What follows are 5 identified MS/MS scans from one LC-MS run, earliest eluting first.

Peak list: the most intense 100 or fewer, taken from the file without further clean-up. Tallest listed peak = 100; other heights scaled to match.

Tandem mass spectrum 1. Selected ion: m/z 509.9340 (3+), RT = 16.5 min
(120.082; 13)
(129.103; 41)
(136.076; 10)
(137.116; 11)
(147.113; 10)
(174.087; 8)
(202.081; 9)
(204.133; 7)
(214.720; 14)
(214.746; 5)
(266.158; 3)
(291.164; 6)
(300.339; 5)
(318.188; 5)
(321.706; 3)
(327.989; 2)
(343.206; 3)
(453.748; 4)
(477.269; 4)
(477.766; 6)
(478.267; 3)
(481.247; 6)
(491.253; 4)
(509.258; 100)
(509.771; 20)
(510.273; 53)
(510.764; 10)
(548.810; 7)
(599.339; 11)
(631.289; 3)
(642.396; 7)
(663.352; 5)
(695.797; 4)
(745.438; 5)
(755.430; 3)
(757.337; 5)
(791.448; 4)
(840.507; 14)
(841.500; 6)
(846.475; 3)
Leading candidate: NSETGGAAPTPGKGRK
Estimated confidence: 90%
Mods: none; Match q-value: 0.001
Annotation:
- 147.11: y1
- 642.40: y6
- 321.71: y6++
- 840.51: y8
- 548.81: y12++
- 599.34: y13++
- 202.08: b2
- 129.10: y1-H2O
- 343.21: y3-NH3
- 174.09: a2

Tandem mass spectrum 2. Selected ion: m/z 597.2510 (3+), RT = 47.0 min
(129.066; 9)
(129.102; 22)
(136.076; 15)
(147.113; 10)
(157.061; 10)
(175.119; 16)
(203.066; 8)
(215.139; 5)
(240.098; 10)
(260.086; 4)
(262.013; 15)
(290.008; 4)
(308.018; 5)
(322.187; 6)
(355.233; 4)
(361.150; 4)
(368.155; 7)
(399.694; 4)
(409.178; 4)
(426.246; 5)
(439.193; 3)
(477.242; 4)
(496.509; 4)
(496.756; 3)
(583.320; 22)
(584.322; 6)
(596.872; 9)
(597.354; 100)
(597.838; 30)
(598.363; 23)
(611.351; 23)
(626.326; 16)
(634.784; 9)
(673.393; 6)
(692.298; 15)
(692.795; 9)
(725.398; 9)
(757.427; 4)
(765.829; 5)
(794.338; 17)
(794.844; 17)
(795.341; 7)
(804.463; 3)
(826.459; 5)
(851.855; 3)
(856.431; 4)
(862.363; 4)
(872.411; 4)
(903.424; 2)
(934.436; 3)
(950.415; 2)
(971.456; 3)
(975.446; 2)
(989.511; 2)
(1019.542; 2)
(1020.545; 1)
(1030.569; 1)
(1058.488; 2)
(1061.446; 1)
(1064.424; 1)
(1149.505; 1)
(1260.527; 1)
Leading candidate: SDGFDEESQRDYWR
Estimated confidence: 90%
Mods: none; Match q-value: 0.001
Annotation:
- 175.12: y1
- 634.78: y9++
- 692.30: y10++
- 765.83: y11++
- 794.34: y12++
- 851.86: y13++
- 203.07: b2
- 260.09: b3
- 136.08: immonium Y
- 692.80: y10++ isotope
- 794.84: y12++ isotope
- 795.34: y12++ 2nd isotope

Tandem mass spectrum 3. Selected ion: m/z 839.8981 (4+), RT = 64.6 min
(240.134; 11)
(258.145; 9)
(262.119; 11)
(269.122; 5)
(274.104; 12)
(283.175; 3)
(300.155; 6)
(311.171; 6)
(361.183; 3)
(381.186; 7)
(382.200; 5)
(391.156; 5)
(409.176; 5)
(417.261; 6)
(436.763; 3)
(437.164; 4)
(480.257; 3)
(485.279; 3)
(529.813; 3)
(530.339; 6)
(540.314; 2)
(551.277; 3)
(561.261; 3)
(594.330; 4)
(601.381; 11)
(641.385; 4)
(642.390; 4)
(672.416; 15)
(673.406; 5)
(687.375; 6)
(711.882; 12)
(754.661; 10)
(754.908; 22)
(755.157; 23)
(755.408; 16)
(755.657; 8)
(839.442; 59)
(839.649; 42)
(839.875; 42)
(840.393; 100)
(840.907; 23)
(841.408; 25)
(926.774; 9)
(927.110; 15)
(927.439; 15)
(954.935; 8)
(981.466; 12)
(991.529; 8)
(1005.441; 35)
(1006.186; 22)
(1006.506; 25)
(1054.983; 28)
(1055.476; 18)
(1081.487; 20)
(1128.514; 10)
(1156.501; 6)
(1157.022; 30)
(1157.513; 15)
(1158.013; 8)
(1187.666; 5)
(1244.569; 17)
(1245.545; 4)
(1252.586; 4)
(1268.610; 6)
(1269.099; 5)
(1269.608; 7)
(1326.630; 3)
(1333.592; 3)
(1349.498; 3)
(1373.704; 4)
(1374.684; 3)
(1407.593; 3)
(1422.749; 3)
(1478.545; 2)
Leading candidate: GLSASYLEPDRYDEEEEGEESVSLAAIKNR
Estimated confidence: 90%
Mods: none; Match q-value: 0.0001
Annotation:
- 417.26: y3
- 530.34: y4
- 601.38: y5
- 672.42: y6
- 436.76: y8++
- 529.81: y10++
- 1187.67: y11
- 594.33: y11++
- 687.38: y13++
- 1268.61: y22++
- 926.77: y24+++
- 258.15: b3
- 240.13: b3-H2O
- 311.17: b4-H2O
- 561.26: b6-H2O
- 927.11: y24+++ isotope
- 927.44: y24+++ 2nd isotope

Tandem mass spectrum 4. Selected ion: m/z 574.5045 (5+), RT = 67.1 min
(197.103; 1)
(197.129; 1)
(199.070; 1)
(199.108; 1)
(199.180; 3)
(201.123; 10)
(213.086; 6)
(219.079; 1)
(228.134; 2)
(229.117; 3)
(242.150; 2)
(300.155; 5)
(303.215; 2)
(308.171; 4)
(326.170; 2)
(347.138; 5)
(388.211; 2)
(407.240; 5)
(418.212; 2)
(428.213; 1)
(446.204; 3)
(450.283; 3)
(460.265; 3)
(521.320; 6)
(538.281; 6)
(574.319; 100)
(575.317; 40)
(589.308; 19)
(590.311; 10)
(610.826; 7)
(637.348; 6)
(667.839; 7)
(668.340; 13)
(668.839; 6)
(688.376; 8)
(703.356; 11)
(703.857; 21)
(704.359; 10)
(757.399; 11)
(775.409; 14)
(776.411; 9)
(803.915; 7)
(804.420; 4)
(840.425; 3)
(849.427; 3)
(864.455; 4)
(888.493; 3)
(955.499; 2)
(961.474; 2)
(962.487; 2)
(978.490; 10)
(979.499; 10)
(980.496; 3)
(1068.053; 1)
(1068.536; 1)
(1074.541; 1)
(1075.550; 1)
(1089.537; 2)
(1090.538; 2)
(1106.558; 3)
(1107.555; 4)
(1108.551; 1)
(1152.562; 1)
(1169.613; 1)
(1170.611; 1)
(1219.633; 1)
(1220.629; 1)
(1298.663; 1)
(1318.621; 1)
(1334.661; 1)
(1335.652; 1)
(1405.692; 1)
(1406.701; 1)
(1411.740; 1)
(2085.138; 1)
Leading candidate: GLHVMVPDIVQMHIETLEAVHRESK
Estimated confidence: 90%
Mods: none; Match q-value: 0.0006
Annotation:
- 955.50: y8
- 1169.61: y10
- 1298.66: y11
- 1411.74: y12
- 840.43: y14++
- 1068.05: y18++
- 308.17: b3
- 407.24: b4
- 538.28: b5
- 637.35: b6
- 849.43: b8
- 1107.56: y19-H2O++
- 1170.61: y10 isotope
Probable co-eluting peptide: GRVFEVSLADLQNDEVAFRK [z=4] - y2 303.22, y3 450.28, b4 460.27, y4 521.32, b5 589.31, b6 688.38, b7 775.41, y7 864.46, b8 888.49, y9 1106.56, y10 1219.63, y11 1334.66

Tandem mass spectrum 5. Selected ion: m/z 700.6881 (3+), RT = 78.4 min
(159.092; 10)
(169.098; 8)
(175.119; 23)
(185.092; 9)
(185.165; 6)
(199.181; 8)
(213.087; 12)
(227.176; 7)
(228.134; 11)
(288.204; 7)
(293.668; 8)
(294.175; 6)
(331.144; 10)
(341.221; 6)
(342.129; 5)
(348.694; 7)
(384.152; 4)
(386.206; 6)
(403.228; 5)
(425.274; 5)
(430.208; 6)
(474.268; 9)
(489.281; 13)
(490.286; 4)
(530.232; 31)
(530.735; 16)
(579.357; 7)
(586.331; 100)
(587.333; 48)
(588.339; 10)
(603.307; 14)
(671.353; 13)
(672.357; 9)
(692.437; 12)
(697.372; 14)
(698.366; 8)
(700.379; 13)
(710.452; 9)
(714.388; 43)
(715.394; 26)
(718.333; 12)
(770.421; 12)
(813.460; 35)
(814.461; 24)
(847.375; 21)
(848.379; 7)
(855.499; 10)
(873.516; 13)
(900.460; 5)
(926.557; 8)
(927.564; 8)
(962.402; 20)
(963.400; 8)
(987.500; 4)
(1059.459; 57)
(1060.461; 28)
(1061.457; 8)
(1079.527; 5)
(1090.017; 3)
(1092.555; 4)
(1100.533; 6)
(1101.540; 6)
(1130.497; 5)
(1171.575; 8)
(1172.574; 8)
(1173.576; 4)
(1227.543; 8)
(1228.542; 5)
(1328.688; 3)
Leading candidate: APTLLTLYPAPDEDEAVER
Estimated confidence: 99%
Mods: none; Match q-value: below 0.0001
Annotation:
- 175.12: y1
- 403.23: y3
- 474.27: y4
- 603.31: y5
- 718.33: y6
- 847.38: y7
- 962.40: y8
- 1059.46: y9
- 530.23: y9++
- 1130.50: y10
- 1227.54: y11
- 169.10: b2
- 710.45: b7
- 873.52: b8
- 386.21: y3-NH3
- 579.36: b6-H2O
- 692.44: b7-H2O
- 855.50: b8-H2O
- 342.13: PDE internal
- 425.27: PTLL internal
- 530.74: y9++ isotope
- 848.38: y7 isotope
- 963.40: y8 isotope
- 1060.46: y9 isotope
- 1061.46: y9 2nd isotope
- 1228.54: y11 isotope

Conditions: Species of origin: Mus musculus. Conditions of this sample: material: nuclear extract; extract: GFP-trap immunoprecipitate. Proteins were cut into peptides with trypsin. Acquired on Q Exactive HF-X with HCD.